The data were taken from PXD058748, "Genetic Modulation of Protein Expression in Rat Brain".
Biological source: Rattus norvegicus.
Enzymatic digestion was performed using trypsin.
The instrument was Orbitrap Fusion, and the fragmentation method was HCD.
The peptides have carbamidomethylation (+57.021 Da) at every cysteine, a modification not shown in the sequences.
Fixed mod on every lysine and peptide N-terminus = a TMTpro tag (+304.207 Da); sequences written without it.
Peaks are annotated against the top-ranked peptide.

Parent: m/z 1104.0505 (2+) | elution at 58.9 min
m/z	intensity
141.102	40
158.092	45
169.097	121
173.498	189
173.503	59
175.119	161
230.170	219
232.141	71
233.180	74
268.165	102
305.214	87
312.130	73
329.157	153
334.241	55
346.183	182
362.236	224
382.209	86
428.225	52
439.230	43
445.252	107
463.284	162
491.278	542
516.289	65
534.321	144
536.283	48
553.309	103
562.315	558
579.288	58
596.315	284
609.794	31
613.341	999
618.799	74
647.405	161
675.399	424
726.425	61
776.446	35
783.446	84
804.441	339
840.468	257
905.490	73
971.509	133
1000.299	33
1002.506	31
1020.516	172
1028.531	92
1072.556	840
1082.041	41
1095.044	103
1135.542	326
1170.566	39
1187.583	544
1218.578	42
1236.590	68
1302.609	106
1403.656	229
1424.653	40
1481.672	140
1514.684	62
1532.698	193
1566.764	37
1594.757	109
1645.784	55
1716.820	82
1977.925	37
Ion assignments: {"175.119": "y1", "232.141": "y2", "346.183": "y3", "445.252": "y4", "516.289": "y5", "613.341": "y6", "726.425": "y7", "783.446": "y8", "840.468": "y9", "971.509": "y10", "1072.556": "y11", "1187.583": "y12", "1302.609": "y13", "1403.656": "y14", "1532.698": "y15", "1645.784": "y16", "1716.820": "y17", "362.236": "b1", "491.278": "b2", "562.315": "b3", "675.399": "b4", "804.441": "b5", "905.490": "b6", "1020.516": "b7", "1135.542": "b8", "1236.590": "b9", "1424.653": "b11", "1481.672": "b12", "1594.757": "b13", "158.092": "y1-NH3", "329.157": "y3-NH3", "428.225": "y4-NH3", "596.315": "y6-NH3", "1170.566": "y12-NH3", "1514.684": "y15-H2O", "1002.506": "b7-H2O", "1218.578": "b9-H2O", "334.241": "a1", "463.284": "a2", "534.321": "a3", "647.405": "a4", "776.446": "a5", "1566.764": "a13", "1095.044": "parent-H2O++", "141.102": "internal PA-CO", "169.097": "internal PA", "268.165": "internal GIP", "382.209": "internal PAVN", "439.230": "internal PAVNG", "305.214": "intact tag"}
Best candidate: GEAIETDDTMGGIPAVNGR (99%)
Modifications: only the fixed ones
Formula: C85[13C]7H152N24[15N]2O34S
Calculated monoisotopic mass: 2206.0861 Da
Precursor error: +0.2 ppm
Intensity explained: 89%
Cleavages seen: 18 of 18
Protein match: Phosphatidylinositol 4-phosphate 5-kinase type-1 gamma (Pip5k1c, Q5I6B8)
Position in protein: 368-386
Neutral mass: 2206.086 Da